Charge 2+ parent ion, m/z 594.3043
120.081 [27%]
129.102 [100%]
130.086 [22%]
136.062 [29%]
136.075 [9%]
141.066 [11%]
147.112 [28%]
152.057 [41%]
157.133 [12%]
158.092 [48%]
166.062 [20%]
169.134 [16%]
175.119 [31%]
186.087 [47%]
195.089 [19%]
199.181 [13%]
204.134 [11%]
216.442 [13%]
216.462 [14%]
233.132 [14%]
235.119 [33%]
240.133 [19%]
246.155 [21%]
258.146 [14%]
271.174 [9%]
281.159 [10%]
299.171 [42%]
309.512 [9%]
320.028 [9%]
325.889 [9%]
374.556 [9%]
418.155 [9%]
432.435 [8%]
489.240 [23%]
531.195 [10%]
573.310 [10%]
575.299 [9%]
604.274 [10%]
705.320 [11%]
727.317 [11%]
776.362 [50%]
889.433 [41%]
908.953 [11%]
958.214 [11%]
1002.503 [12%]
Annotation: 158.092 is a2 | 175.119 is y1 | 186.087 is b2 | 246.155 is y2 | 271.174 is a3 | 281.159 is b3-H2O | 299.171 is b3 | 489.240 is y4 | 604.274 is y5 | 705.320 is y6 | 776.362 is y7 | 889.433 is y8 | 1002.503 is y9
Proposed peptide: NALLATDNEAR
Estimated probability: 99%
Elemental formula: C48H82N16O19; Calculated monoisotopic mass: 1186.5942 Da; Matched intensity: 38%; Cleavages seen: 8 of 10; Protein's organism: Proteus mirabilis; Observed mass: 1186.594 Da

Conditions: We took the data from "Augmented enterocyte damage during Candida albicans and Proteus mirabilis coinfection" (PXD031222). The study's record names Candida albicans and Proteus mirabilis HI4320. Experimental condition: strain: HI4320; medium: KBM cell culture medium; treatment: none (unconditioned medium); time: 5 h. Digested with trypsin. Instrument | Q Exactive HF.